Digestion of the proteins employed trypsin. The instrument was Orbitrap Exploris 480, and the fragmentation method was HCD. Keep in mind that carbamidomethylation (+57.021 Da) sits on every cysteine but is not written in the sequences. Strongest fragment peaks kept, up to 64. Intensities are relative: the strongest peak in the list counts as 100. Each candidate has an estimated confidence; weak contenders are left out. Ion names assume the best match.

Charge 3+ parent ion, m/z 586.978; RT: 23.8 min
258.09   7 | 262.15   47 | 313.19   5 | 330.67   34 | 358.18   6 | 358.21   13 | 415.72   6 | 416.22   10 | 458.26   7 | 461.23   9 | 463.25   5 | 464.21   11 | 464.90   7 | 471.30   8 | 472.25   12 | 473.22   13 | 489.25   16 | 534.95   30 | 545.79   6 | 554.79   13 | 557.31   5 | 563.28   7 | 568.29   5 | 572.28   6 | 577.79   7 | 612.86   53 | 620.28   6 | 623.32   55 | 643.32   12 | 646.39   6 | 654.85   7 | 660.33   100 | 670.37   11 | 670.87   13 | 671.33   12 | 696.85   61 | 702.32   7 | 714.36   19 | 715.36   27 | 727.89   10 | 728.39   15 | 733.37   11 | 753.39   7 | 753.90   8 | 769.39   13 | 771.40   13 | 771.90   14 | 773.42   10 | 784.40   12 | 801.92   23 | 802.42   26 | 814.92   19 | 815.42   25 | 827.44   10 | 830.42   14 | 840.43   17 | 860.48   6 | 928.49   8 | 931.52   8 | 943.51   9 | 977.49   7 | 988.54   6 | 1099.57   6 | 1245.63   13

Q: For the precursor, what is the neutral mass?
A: With 1.00728 as the proton mass, (m/z − 1.00728) × 3 = 1757.912 Da.

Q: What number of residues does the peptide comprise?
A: It has 16 residues.

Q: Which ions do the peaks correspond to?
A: 262.15: y2 | 464.21: y4 | 563.28: y5 | 660.33: y6 | 330.67: y6^2 | 773.42: y7 | 988.54: y9 | 1245.63: y11 | 623.32: y11^2 | 696.85: y12^2 | 753.39: y13^2 | 801.92: y14^2 | 534.95: y14^3 | 784.40: b15-17^2 | 258.09: int. PC | 473.22: int. PCSK | 489.25: int. CSKI | 702.32: int. PIFPCS | 753.90: y13^2 iso1 | 802.42: y14^2 iso1

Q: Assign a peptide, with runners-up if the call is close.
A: GVPIFPCSKIPVSDSR
How sure: 99%